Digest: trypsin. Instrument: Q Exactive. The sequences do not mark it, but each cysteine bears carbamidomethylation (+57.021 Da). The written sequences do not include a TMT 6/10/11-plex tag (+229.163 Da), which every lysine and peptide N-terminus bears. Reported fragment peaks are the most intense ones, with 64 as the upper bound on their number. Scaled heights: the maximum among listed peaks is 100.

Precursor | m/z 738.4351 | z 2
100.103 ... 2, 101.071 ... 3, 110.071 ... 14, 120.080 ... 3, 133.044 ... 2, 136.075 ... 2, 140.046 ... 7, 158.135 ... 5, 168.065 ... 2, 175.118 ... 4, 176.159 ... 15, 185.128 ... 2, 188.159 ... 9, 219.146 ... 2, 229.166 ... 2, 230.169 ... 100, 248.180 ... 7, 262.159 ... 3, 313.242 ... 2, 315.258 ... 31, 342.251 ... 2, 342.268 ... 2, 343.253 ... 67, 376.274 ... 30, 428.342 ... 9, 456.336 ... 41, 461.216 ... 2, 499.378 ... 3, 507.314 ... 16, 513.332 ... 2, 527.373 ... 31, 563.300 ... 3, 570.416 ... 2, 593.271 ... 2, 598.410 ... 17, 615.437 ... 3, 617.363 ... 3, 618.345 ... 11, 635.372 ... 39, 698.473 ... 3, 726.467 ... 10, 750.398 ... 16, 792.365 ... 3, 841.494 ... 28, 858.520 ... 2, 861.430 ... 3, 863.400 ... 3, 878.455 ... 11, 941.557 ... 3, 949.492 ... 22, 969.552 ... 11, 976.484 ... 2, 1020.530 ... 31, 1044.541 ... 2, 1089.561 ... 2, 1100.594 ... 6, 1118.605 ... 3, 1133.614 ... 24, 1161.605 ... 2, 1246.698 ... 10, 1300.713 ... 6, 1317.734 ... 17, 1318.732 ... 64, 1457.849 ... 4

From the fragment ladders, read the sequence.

The precursor is at m/z 738.4351, its charge is 2+, and its neutral mass is 1474.856 Da.

y-ion series, C-terminus onward, starting at 19.018 (water plus a proton):
y1 376.274: +357.256 = K(+229.16)
y2 507.314: +131.040 = M
y3 635.372: +128.058 = Q
y4 750.398: +115.026 = D
y5 878.455: +128.057 = Q
y6 949.492: +71.037 = A
y7 1020.530: +71.038 = A
y8 1133.614: +113.084 = L/I
From: last y ion; to: whole peptide (MH+); difference: 342.25 = L/I with the terminal +229.16

b series read N-terminus first; origin at a proton (1.007):
b1 343.253: +342.246 = L/I with the terminal +229.16
b2 456.336: +113.083 = L/I
b3 527.373: +71.037 = A
b4 598.410: +71.037 = A
b5 726.467: +128.057 = Q
b6 841.494: +115.027 = D
b7 969.552: +128.058 = Q
b8 1100.594: +131.042 = M
From the last b ion up to MH+ less water: 357.26 = K(+229.16)

The peptide comes out as LIAAQDQMK, calculated mass 1474.858 Da. The masses do not tell L from I, so that choice is not read from the ladders.

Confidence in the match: 0.99
Peak identities: {"230.169": "whole tag", "343.253": "b(1)", "456.336": "b(2)", "635.372": "y(3)", "527.373": "b(3)", "1020.530": "y(7)", "315.258": "a(1)", "376.274": "y(1)", "841.494": "b(6)", "1133.614": "y(8)", "949.492": "y(6)", "598.410": "b(4)", "507.314": "y(2)", "750.398": "y(4)", "878.455": "y(5)", "618.345": "y(3)-NH3", "969.552": "b(7)", "726.467": "b(5)", "428.342": "a(2)", "1100.594": "b(8)", "861.430": "y(5)-NH3", "499.378": "a(3)", "698.473": "a(5)", "941.557": "a(7)", "617.363": "y(3)-H2O", "101.071": "Imm-Q", "570.416": "a(4)", "185.128": "int IA"}